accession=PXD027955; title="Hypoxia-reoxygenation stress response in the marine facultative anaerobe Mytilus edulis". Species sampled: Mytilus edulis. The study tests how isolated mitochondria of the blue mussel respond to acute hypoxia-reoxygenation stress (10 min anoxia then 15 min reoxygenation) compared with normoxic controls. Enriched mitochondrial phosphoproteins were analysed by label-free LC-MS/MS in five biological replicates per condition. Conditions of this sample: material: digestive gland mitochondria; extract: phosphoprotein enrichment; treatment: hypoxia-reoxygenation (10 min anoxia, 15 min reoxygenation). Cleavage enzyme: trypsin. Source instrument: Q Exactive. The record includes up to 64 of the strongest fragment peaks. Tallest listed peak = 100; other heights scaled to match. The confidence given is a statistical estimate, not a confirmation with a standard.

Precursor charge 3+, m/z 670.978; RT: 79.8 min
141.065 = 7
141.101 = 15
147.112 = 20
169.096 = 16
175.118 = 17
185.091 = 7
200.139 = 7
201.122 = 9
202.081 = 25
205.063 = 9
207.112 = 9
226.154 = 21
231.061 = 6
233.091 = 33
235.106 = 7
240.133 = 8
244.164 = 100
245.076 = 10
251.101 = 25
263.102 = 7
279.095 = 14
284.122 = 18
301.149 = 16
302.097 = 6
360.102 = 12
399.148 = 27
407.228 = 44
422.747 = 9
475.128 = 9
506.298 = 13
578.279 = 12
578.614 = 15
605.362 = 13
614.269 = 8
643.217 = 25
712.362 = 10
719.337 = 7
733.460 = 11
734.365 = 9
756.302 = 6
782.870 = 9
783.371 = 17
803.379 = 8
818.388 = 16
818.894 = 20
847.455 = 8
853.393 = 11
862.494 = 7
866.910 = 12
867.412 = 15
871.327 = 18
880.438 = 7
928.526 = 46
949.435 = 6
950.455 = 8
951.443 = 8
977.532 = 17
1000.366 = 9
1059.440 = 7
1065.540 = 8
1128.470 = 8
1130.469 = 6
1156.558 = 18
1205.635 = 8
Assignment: YDPADDEDLDEKVVYPK
Estimated probability: 99%
Modifications: none | Calculated mass: 2009.9106 Da | Explained intensity: 53% | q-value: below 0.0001 | Source protein: PRKAR (MEDL_1603, A0A8S3PWV4) | Organism: Mytilus edulis | Observed mass: 2009.912 Da | Order not shown by the fragments: Y1-D2, D5-E7, D8-L9
Fragment matches:
147.11 → y(1)
244.16 → y(2)
407.23 → y(3)
506.30 → y(4)
605.36 → y(5)
733.46 → y(6)
862.49 → y(7)
977.53 → y(8)
1205.64 → y(10)
782.87 → y(13)^2
818.39 → y(14)^2
866.91 → y(15)^2
578.28 → y(15)^3
279.10 → b(2)
226.15 → y(2)-H2O
422.75 → y(7)-H2O^2
251.10 → a(2)
284.12 → int(DPA)
302.10 → int(ADD)
360.10 → int(DDE)
399.15 → int(DPAD)
475.13 → int(DDED)
643.22 → int(PADDED)
578.61 → y(15)^3 isotope
818.89 → y(14)^2 isotope
867.41 → y(15)^2 isotope